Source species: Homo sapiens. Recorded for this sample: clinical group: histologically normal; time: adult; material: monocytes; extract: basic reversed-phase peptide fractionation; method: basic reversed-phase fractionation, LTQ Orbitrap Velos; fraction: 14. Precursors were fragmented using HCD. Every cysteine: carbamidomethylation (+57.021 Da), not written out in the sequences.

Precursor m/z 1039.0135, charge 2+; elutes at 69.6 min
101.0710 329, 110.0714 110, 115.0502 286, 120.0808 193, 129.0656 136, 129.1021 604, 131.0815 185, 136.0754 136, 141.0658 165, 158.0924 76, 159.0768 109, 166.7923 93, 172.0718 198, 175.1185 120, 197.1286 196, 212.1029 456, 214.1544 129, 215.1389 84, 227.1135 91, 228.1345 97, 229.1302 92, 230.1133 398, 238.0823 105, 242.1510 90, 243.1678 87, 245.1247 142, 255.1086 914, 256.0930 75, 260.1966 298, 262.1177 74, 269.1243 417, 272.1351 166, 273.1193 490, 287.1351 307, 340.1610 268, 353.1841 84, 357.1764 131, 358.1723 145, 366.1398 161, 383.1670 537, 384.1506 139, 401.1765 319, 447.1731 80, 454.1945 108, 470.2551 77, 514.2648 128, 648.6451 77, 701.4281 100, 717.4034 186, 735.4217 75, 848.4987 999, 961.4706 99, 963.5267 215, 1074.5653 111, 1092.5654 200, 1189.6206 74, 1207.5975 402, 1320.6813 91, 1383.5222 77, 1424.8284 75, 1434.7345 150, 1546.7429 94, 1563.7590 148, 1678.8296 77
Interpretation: [+43.0058]-AGTQIENIDEDFRDGLKL
Assignment confidence: 99%
Chemical formula: C88H141N25O33
Error: +0.0 ppm
Matched intensity: 72%
Residues whose order the peaks leave open: R13-L16, K17-L18
Explained peaks:
- Q immonium, 101.0710
- b1, 115.0502
- F immonium, 120.0808
- GT-CO internal, 131.0815
- GT-H2O internal, 141.0658
- GT internal, 159.0768
- b2, 172.0718
- TQ-H2O internal, 212.1029
- QI-CO internal, 214.1544
- NI internal, 228.1345
- TQ internal, 230.1133
- QI internal, 242.1510
- y2-NH3, 243.1678
- a3, 245.1247
- b3-H2O, 255.1086
- y2, 260.1966
- GTQ-H2O internal, 269.1243
- RD internal, 272.1351
- b3, 273.1193
- GTQ internal, 287.1351
- IEN internal, 357.1764
- b4-H2O, 383.1670
- b4-NH3, 384.1506
- b4, 401.1765
- b5, 514.2648
- y6, 701.4281
- y7, 848.4987
- y8, 963.5267
- y9-H2O, 1074.5653
- y9, 1092.5654
- y10, 1207.5975
- y11, 1320.6813
- y12, 1434.7345
- y13-NH3, 1546.7429
- y13, 1563.7590